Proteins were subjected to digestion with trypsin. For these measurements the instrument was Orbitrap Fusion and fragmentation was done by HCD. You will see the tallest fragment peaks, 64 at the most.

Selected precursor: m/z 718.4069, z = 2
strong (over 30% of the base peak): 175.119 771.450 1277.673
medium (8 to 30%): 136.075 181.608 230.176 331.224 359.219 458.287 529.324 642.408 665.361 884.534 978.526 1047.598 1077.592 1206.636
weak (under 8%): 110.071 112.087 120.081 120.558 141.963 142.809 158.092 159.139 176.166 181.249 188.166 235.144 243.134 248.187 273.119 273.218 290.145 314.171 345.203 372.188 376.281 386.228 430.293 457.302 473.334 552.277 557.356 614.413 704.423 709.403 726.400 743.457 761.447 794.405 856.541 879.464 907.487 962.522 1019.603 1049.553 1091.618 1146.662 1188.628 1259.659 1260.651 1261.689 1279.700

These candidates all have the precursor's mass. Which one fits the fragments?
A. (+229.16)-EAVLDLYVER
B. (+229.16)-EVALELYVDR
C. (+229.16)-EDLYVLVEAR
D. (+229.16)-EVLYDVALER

(+229.16)-EVALELYVDR, choice B. Matched b and y ions per candidate: 8 for A, 17 for B, 5 for C and 6 for D.

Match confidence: near certain
Peak identities:
112.087 → imm. R-NH3
136.075 → imm. Y
158.092 → y1-NH3
175.119 → y1
243.134 → internal-LE
273.119 → y2-NH3
290.145 → y2
314.171 → internal-ALE
331.224 → a1
359.219 → b1
372.188 → y3-NH3
430.293 → a2
458.287 → b2
529.324 → b3
552.277 → y4
642.408 → b4
665.361 → y5
709.403 → parent-H2O²⁺
771.450 → b5
794.405 → y6
856.541 → a6
884.534 → b6
907.487 → y7
978.526 → y8
1019.603 → a7
1047.598 → b7
1077.592 → y9
1146.662 → b8
1261.689 → b9